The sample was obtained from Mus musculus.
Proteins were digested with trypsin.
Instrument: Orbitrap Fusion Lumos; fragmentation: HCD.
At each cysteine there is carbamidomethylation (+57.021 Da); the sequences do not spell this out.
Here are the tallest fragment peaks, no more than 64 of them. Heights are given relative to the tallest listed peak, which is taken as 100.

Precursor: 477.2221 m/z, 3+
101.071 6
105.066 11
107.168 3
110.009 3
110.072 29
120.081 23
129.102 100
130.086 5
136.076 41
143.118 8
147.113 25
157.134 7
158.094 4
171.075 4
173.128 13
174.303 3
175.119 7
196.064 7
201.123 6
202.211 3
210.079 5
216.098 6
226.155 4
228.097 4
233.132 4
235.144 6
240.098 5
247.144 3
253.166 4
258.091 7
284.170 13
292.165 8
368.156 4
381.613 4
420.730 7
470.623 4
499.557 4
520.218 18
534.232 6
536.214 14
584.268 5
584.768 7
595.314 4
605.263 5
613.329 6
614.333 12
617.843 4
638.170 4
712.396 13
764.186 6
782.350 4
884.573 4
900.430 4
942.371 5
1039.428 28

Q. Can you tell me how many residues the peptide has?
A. Number of residues: 11.

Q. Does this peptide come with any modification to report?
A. Negative.

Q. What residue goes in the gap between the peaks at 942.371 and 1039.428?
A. Peak-to-peak difference 97.057; matches proline (P), residue mass 97.053.

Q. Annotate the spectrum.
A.
| m/z | ion |
|---|---|
| 120.081 | imm F |
| 129.102 | y1-H2O |
| 130.086 | y1-NH3 |
| 136.076 | imm Y |
| 147.113 | y1 |
| 235.144 | a2 |
| 520.218 | y8++ |
| 536.214 | y4 |
| 584.268 | y9++ |
| 584.768 | b9++ |
| 782.350 | y6 |
| 942.371 | y7 |
| 1039.428 | y8 |

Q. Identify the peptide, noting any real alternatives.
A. VYKPCFVCNDK
Posterior probability: 99%

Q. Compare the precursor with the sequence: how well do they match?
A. By calculation the m/z is 477.2249, which means an error of -6.0 ppm.

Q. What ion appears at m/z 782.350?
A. The ion y6 accounts for m/z 782.350: the last 6 residues (FVCNDK), charge 1+.

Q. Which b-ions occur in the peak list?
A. b9.

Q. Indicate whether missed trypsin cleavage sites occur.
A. Missed sites: 0.